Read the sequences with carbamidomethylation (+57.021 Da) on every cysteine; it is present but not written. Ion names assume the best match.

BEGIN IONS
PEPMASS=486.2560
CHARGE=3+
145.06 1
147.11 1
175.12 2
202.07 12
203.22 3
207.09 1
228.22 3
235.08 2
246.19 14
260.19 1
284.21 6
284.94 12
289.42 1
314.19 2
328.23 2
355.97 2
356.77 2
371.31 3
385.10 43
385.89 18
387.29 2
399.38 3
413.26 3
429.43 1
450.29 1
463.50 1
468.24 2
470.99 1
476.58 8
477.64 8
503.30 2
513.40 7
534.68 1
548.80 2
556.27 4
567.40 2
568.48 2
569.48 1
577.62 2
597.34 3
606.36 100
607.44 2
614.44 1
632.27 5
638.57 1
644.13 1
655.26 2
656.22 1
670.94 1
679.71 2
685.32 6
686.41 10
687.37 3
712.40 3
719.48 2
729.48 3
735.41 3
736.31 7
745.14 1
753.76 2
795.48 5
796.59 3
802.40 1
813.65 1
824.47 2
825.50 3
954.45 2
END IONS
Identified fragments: 246.19 is y2 +VK, 503.30 is y5 +AAD, 632.27 is y6 +E, 556.27 is b5, 655.26 is b6 +V, 712.40 is b7 +G, 825.50 is b8 +L, 413.26 is b8^2, 477.64 is b9^2 +E, 513.40 is b10^2 +A, 548.80 is b11^2 +A, 606.36 is b12^2 +D, 228.22 is y2-18, 597.34 is b12-18^2
Leading candidate: (pyro)-QGLHHVGLEAADVK
ID confidence: very high
Mods: cyclisation to pyroglutamate on the N-terminus
Chemical formula: C64H101N19O20
Theoretical neutral mass: 1455.7470 Da
Precursor mass error: -0.6 ppm
Intensity explained: 44%
Bonds covered: 8 of 13
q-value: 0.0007
Precursor neutral mass: 1455.746 Da

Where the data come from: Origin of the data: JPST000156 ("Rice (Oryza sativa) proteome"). The material is from Oryza sativa. Sample details: material: undifferentiated cultured cells; extract: tryptic digest. Cleavage enzyme: trypsin. What were the spectra measured on? LTQ Orbitrap. Fragments were measured at unit resolution, so match them within 0.5 m/z.